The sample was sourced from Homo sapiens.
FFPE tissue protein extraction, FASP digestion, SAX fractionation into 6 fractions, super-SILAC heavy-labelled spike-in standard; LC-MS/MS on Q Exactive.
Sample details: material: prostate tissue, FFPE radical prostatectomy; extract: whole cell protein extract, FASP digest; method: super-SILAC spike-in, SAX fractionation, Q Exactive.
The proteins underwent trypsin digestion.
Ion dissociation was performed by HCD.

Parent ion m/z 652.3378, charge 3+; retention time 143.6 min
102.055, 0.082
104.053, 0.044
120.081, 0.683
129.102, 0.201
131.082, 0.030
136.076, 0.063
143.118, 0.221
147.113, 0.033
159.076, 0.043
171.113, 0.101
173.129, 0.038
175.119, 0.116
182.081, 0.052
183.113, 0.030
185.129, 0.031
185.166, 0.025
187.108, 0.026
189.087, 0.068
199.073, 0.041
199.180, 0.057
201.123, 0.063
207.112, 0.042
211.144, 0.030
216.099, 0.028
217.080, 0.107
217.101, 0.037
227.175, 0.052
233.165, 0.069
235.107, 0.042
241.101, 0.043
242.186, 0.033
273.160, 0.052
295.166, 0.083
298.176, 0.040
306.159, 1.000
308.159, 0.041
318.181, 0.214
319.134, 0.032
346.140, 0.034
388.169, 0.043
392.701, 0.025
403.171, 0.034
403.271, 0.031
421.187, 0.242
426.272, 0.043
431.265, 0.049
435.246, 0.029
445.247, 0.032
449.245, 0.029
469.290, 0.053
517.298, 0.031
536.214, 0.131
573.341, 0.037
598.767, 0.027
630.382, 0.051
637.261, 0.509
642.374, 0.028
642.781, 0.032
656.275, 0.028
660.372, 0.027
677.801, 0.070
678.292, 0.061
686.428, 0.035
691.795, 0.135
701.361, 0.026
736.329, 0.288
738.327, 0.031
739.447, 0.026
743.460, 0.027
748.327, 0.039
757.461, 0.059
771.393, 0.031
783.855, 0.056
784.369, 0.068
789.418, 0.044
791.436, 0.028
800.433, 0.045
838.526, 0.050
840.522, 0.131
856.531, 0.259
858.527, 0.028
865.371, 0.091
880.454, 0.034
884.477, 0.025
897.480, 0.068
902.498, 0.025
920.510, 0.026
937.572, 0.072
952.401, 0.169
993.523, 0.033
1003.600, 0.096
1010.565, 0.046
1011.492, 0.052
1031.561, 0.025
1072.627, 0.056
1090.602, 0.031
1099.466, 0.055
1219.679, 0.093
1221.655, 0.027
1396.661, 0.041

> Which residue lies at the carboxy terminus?
R = arginine.

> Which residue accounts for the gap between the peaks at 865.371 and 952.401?
That is a gap of 87.030, so it matches serine (S) (residue mass 87.032).

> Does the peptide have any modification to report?
Yes - deamidation on N15.

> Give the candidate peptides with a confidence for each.
GLFIKPTVFSEVTDN[+0.9840]MR (0.99)

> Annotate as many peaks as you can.
175.119  y1 +R
306.159  y2 +M
421.187  y3 +N[+0.9840]
536.214  y4 +D
637.261  y5 +T
319.134  y5 2+
736.329  y6 +V
865.371  y7 +E
952.401  y8 +S
1099.466  y9 +F
171.113  b2 +GL
318.181  b3 +F
431.265  b4 +I
757.461  b7 +KPT
856.531  b8 +V
1003.600  b9 +F
1219.679  b11 +SE
739.447  b7-H2O
838.526  b8-H2O
1072.627  b10-H2O
143.118  a2
403.271  a4
173.129  int TV-CO
183.113  int TV-H2O
189.087  int SE-CO
199.073  int SE-H2O
201.123  int TV
207.112  int FS-CO
217.080  int SE
235.107  int FS
242.186  int IK
298.176  int PTV
426.272  int KPTV
445.247  int PTVF
102.055  immonium E
104.053  immonium M
120.081  immonium F

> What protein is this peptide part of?
Retinaldehyde dehydrogenase 3 (ALDH1A3, P47895), residues 390 to 406.